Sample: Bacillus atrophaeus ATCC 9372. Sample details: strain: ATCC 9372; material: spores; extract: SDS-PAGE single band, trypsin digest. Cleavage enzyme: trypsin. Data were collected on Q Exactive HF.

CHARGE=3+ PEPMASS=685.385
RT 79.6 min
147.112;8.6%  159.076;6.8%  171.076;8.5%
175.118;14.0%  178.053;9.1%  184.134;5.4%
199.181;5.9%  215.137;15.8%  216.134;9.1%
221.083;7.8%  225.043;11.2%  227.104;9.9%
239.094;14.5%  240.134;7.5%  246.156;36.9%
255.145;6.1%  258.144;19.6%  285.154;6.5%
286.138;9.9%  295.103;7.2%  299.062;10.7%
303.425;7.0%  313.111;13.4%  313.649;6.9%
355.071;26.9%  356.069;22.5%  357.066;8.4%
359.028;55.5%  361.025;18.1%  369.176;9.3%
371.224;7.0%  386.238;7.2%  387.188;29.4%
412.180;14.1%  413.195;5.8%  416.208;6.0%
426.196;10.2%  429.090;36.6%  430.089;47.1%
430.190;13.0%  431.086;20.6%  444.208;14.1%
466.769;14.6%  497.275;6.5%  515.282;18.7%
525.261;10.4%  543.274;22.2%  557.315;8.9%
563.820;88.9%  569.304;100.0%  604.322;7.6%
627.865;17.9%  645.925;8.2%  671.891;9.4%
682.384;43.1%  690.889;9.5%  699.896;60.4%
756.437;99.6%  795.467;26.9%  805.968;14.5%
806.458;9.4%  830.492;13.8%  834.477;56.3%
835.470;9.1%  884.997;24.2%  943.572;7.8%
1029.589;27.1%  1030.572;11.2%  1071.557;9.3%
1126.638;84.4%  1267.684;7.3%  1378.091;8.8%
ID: GDITGVIGSKPPHILPPEAR
Reliability: 99%
Modified residues: none
Monoisotopic mass: 2053.1320 Da
Matched intensity: 63%
Bonds covered: 14 of 19
Organism: Bacillus atrophaeus
Neutral mass: 2053.133 Da
Residues whose order the peaks leave open: G1-I3, G8-S9, P16-E18
Peak identities:
175.12	y1
246.16	y2
569.30	y5
285.15	y5++
682.38	y6
795.47	y7
466.77	y8++
1029.59	y9
1126.64	y10
563.82	y10++
627.87	y11++
699.90	y13++
756.44	y14++
805.97	y15++
834.48	y16++
885.00	y17++
286.14	b3
387.19	b4
444.21	b5
543.27	b6
690.89	y13-H2O++
369.18	b4-H2O
426.20	b5-H2O
525.26	b6-H2O
258.14	a3
515.28	a6
159.08	int. TG
215.14	int. IT
216.13	int. SK
227.10	int. PE
386.24	int. IGSK